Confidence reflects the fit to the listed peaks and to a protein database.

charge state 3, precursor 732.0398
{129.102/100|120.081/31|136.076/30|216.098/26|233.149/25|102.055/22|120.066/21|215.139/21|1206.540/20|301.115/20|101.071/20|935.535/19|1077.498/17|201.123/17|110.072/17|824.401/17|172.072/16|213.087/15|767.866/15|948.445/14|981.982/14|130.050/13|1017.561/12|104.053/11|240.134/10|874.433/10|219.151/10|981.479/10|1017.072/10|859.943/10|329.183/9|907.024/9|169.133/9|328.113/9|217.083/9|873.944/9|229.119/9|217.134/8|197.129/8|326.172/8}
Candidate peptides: {"NGEYSRQLEEKEALVSQLT": "99%"}
Modified residues: none
Chemical formula: C93H152N26O35
Matched intensity: 44%
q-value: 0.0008
Observed mass: 2193.098 Da
Residues the ladder does not order: N1-G2, Y4-L8, K11-A13, S16-Q17
Peak assignments: 120.066 (y1); 233.149 (y2); 172.072 (b2); 301.115 (b3); 948.445 (b8); 1077.498 (b9); 1206.540 (b10); 767.866 (b13++); 824.401 (b14++); 873.944 (b15++); 981.479 (b17++); 102.055 (y1-H2O); 215.139 (y2-H2O); 329.183 (internal KEA); 101.071 (immonium Q); 136.076 (immonium Y); 981.982 (b17++ iso1)

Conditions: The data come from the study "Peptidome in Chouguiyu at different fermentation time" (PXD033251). Taxonomy: Siniperca chuatsi. Recorded for this sample: material: fermented fish (Chouguiyu); treatment: spontaneous fermentation; time: 8 days fermentation; extract: peptide extract (0.01 M HCl, ethanol deproteinised). No digest: the peptides were measured without adding a protease. Setup: Q Exactive HF, HCD.